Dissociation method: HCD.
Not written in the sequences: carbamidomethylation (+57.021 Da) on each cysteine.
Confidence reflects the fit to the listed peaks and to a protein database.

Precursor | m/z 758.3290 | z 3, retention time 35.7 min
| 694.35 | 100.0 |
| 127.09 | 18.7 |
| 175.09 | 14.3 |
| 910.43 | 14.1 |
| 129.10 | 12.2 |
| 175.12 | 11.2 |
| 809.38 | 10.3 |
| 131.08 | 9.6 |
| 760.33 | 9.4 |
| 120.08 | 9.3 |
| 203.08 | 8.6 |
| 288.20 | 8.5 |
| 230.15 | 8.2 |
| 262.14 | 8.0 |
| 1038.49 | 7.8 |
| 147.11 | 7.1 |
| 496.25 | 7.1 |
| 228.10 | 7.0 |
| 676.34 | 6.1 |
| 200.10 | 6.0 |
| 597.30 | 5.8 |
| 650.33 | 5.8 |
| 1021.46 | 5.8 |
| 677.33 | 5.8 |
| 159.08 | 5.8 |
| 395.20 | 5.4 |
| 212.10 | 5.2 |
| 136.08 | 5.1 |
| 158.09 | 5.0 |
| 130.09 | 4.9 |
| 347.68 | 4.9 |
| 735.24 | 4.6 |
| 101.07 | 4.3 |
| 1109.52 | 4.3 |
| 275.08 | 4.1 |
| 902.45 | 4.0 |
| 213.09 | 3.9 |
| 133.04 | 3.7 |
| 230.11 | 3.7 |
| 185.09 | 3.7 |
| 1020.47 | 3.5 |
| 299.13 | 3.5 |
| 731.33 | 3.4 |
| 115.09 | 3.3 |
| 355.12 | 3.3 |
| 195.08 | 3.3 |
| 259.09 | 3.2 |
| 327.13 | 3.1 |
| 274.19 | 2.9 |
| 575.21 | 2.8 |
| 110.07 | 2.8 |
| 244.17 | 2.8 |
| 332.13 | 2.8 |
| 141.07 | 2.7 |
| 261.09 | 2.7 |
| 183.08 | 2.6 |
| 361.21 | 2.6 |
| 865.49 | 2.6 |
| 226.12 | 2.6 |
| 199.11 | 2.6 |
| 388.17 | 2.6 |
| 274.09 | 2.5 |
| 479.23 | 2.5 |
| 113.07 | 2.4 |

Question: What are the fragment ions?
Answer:
175.12 y1
395.20 y3
496.25 y4
597.30 y5
694.35 y6
347.68 y6^2
809.38 y7
910.43 y8
1038.49 y9
1109.52 y10
203.08 b2
332.13 b3
575.21 b5
735.24 b6
158.09 y1-17
479.23 y4-17
676.34 y6-18
677.33 y6-17
1020.47 y9-18
1021.46 y9-17
175.09 a2
131.08 SA-28 internal
141.07 SA-18 internal
159.08 SA internal
185.09 DP-28 internal
199.11 PT internal
200.10 AQ internal
212.10 QT-18 internal
213.09 DP internal
230.11 QT internal
259.09 EE internal
261.09 ME internal
275.08 NC internal
388.17 NCL internal
101.07 immonium Q
133.04 immonium C(cam)
136.08 immonium Y

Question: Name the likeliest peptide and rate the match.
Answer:
1. AMEENCLSASAAQTDPTTGYR 99%

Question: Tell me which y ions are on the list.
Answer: y1, y3, y4, y5, y6, y7, y8, y9 and y10.

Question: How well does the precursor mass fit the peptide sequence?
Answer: The m/z should be 758.3318 in theory, so the error is -3.7 ppm.

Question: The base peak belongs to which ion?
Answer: m/z 694.35 is due to y6, that is, the last 6 residues (PTTGYR), charge 1+.